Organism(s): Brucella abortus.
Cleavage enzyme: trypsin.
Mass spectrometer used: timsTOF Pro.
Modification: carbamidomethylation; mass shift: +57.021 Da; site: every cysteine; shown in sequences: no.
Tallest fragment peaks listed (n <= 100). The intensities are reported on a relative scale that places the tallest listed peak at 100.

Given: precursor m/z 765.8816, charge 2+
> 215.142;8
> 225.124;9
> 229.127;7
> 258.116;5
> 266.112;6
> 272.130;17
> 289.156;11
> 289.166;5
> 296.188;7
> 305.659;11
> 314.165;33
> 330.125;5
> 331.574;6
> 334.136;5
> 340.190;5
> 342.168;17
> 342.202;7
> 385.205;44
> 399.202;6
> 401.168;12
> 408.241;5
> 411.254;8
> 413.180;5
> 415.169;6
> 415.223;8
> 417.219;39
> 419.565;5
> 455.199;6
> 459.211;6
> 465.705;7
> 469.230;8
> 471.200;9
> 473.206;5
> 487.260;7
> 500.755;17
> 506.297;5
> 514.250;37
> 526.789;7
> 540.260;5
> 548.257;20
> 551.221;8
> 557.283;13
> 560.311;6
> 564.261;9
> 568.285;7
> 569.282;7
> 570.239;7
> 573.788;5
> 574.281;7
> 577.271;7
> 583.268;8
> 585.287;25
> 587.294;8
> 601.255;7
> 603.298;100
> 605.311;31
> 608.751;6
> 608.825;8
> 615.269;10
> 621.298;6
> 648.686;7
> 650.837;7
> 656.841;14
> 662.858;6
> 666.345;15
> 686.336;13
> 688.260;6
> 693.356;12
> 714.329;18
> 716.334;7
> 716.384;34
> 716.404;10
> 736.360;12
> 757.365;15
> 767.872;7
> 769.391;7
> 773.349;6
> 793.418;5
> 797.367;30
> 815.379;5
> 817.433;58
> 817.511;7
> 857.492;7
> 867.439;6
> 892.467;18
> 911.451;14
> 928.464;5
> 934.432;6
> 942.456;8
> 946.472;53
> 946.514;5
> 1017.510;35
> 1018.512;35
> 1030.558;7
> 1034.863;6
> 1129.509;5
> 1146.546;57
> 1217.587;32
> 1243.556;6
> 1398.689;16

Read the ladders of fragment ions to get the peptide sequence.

Precursor at m/z 765.8816 and 2+, hence neutral mass 1529.749 Da.

Series: y; read from: C-terminus; start: water plus a proton (19.018):
y2 289.166: +270.148 = a gap that may be N + R (this step gives no order)
y3 417.219: +128.053 = Q
y4 603.298: +186.079 = W
y5 716.384: +113.086 = L/I
y6 817.433: +101.049 = T
y7 946.472: +129.039 = E
y8 1017.510: +71.038 = A
y9 1146.546: +129.036 = E
y10 1217.587: +71.041 = A
The gap from the last y ion to the whole peptide (MH+) is 313.17, which corresponds to an open gap

Reading the b ions from the N-terminus, with a proton (1.007) as the start:
b 314.165: +313.158 = an open gap
b 385.205: +71.040 = A
b 514.250: +129.045 = E
b 585.287: +71.037 = A
b 714.329: +129.042 = E
b 815.379: +101.050 = T
b 928.464: +113.085 = L/I

So far the sequence reads (313.158 Da)AEAETLWQ(270.148 Da), with masses in place of the unread parts. Mass does not tell L from I, so L stands for either.

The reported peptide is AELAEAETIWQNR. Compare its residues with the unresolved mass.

Gap 313.158 -> AEL (313.164)
Gap 270.148 -> NR (270.144)
Its calculated mass is 1529.747 Da, and the precursor gives 1529.749.

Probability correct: 99%
Fragment annotation: 272.130: y2-17 | 289.166: y2 | 314.165: b3 | 385.205: b4 | 401.168: int. AEAE | 417.219: y3 | 514.250: b5 | 573.788: y9(2+) | 585.287: b6 | 603.298: y4 | 656.841: y11-18(2+) | 686.336: a7 | 714.329: b7 | 716.384: y5 | 757.365: precursor-17(2+) | 797.367: b8-18 | 815.379: b8 | 817.433: y6 | 928.464: b9 | 946.472: y7 | 1017.510: y8 | 1018.512: y8 13C | 1129.509: y9-17 | 1146.546: y9 | 1217.587: y10